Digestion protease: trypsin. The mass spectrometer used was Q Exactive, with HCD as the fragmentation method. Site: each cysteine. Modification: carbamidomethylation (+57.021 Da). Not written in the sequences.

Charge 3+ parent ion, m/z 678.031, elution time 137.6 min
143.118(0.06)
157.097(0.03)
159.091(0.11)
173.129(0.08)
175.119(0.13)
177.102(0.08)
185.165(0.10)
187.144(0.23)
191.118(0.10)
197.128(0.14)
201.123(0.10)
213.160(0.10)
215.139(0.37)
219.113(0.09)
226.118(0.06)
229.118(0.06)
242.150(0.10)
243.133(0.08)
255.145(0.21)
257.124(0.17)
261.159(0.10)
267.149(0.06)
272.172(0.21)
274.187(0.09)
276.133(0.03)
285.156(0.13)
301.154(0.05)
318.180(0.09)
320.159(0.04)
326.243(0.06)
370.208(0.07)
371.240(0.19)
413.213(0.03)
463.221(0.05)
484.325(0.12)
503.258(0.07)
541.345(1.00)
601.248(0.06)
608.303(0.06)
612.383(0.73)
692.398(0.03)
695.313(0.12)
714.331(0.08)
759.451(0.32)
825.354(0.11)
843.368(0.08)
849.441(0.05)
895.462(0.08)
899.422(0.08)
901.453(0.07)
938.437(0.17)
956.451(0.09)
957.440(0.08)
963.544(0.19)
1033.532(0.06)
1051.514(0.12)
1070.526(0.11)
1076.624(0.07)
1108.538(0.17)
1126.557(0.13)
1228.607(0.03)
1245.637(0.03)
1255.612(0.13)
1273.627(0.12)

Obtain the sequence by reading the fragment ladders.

Precursor at m/z 678.031 and 3+, hence neutral mass 2031.071 Da.

Reading the y ions from the C-terminus, with water plus a proton (19.018) as the start:
y1 175.119: +156.101 = R
y2 272.172: +97.053 = P
y3 371.240: +99.068 = V
y4 484.325: +113.085 = L/I
y5 541.345: +57.020 = G
y6 612.383: +71.038 = A
y7 759.451: +147.068 = F
y9 963.544: +204.093 = maybe F + G; order not shown
y10 1076.624: +113.080 = L/I
From: last y ion; to: whole peptide (MH+); difference: 955.45 = unidentified residues

b ions read from the N-terminal end; the starting point is a proton (1.007):
b2 243.133: +242.126 = maybe E + L/I, or K + N; order not shown
b? 843.368: +600.235 = unidentified residues
b? 956.451: +113.083 = L/I
b? 1126.557: +170.106 = maybe A + V, or G + L/I; order not shown
b? 1273.627: +147.070 = F

Given the precursor mass, the b ion at 1126.557 and the y ion at 963.544 break bonds that are 57.02 apart: G

So far the sequence reads <242.126><600.235>LLGFFAGLVPR, with masses in place of the unread parts. Read L as L or I.

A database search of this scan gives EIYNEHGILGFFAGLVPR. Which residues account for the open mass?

Gap 242.126 -> EI (242.127)
Gap 600.235 -> YNEHG (600.229)
The peptide's calculated mass is 2031.058 Da.

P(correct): 0.90
Ions assigned: 175.119 is y1, 185.165 is LV-CO internal, 191.118 is FA-CO internal, 197.128 is VP internal, 213.160 is LV internal, 215.139 is a2, 219.113 is FA internal, 242.150 is AGL internal, 243.133 is b2, 255.145 is y2-NH3, 272.172 is y2, 276.133 is FAG internal, 318.180 is LGF internal, 371.240 is y3, 484.325 is y4, 541.345 is y5, 612.383 is y6, 692.398 is y13 2+, 759.451 is y7, 825.354 is b7-H2O, 843.368 is b7, 895.462 is y16 2+, 938.437 is b8-H2O, 956.451 is b8, 963.544 is y9, 1051.514 is b9-H2O, 1076.624 is y10, 1108.538 is b10-H2O, 1126.557 is b10, 1255.612 is b11-H2O, 1273.627 is b11